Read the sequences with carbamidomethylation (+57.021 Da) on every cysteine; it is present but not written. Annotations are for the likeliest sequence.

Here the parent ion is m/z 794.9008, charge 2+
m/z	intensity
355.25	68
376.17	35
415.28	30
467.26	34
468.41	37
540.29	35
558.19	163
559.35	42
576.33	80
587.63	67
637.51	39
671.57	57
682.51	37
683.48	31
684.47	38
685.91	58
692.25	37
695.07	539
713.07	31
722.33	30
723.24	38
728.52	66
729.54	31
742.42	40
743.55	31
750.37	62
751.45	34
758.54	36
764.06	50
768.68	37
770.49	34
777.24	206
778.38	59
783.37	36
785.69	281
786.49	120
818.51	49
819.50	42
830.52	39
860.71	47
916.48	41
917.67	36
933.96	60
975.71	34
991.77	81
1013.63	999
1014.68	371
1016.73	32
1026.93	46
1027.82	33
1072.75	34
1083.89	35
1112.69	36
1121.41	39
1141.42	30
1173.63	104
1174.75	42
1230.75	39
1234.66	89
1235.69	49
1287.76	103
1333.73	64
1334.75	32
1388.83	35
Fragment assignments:
y3 355.25
y4 468.41
y6 728.52
y8 916.48
y9 1013.63
y10 1173.63
y11 1230.75
y12 1287.76
y13 1388.83
y13++ 695.07
b6 576.33
b12 1234.66
b13 1333.73
b6-H2O 558.19
b6-H2O 13C 559.35
y6 13C 729.54
y9 13C 1014.68
y10 13C 1174.75
b12 13C 1235.69
b13 13C 1334.75
Leading candidate: SLTGGCPMGPYIVTK(+8.01)
Probability correct: 99%
Competing matches: nothing close
Modifications: a heavy SILAC label on K15 | Calculated mass: 1587.7880 Da | Bonds covered: 10 of 14 | Protein: Uncharacterized protein SAV0968 (SAV0968, Q99VC2) | Location: 195-209 | Protein's organism: Staphylococcus aureus | Order not shown by the fragments: S1-L2, M8-G9, P10-Y11, T14-K15

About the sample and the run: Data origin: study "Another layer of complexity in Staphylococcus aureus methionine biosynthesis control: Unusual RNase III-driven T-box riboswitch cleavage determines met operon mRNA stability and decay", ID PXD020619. The sample derives from Staphylococcus aureus subsp. aureus str. Newman. The digestion used trypsin. Fragmented using CID. The fragment scans are low resolution (about ±0.5 m/z).